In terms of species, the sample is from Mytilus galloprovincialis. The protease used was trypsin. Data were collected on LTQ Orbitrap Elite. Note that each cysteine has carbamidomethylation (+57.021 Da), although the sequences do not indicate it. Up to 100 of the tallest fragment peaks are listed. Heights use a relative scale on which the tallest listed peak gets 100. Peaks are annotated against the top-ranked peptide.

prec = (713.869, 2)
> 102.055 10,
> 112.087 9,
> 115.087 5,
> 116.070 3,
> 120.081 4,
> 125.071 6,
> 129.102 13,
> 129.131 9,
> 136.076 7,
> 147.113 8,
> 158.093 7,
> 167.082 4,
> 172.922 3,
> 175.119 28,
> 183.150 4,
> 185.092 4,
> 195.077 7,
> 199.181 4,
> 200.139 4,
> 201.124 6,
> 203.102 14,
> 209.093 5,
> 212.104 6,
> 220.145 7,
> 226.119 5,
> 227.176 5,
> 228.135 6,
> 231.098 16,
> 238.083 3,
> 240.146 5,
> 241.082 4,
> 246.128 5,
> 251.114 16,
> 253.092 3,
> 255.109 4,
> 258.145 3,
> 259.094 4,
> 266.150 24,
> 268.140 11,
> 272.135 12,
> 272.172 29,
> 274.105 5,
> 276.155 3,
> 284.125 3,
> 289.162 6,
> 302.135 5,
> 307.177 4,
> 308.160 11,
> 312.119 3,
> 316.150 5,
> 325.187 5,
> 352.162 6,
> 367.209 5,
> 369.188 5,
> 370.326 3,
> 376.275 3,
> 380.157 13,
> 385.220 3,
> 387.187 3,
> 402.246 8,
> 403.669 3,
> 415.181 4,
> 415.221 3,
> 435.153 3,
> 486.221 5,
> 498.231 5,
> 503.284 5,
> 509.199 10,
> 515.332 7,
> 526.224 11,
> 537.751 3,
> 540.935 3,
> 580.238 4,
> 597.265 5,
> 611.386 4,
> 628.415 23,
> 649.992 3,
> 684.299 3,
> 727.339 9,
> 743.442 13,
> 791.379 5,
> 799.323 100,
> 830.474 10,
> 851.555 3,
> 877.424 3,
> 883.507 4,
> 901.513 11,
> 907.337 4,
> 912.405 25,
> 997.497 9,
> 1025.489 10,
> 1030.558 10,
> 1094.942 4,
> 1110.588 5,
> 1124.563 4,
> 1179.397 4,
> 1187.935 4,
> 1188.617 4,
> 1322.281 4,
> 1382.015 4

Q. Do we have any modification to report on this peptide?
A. Yes, specifically cyclisation to pyroglutamate on the N-terminus.

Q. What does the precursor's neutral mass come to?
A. A neutral mass of 1425.723 Da follows from (m/z − 1.00728) × 2.

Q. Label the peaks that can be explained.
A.
175.119: y1
289.162: y2
402.246: y3
515.332: y4
628.415: y5
743.442: y6
830.474: y7
901.513: y8
1030.558: y9
268.140: b2
526.224: b4
597.265: b5
684.299: b6
799.323: b7
912.405: b8
1025.489: b9
158.093: y1-NH3
272.135: y2-NH3
385.220: y3-NH3
611.386: y5-NH3
883.507: y8-H2O
251.114: b2-NH3
380.157: b3-NH3
509.199: b4-NH3
580.238: b5-NH3
240.146: a2
369.188: a3
498.231: a4
997.497: a9
199.181: IL-CO internal
200.139: LN-CO internal
227.176: IL internal
228.135: LN internal
231.098: EE-CO internal
241.082: EE-H2O internal
259.094: EE internal
274.105: ASD internal
316.150: SDI internal
387.187: ASDI internal
102.055: E immonium
112.087: R-NH3 immonium

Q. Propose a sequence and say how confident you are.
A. [Gln->pyro-Glu]-QREEASDILLNR
Assignment confidence: 99%
Alternative assignments: none in contention

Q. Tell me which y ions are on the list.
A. y1, y2, y3, y4, y5, y6, y7, y8 and y9.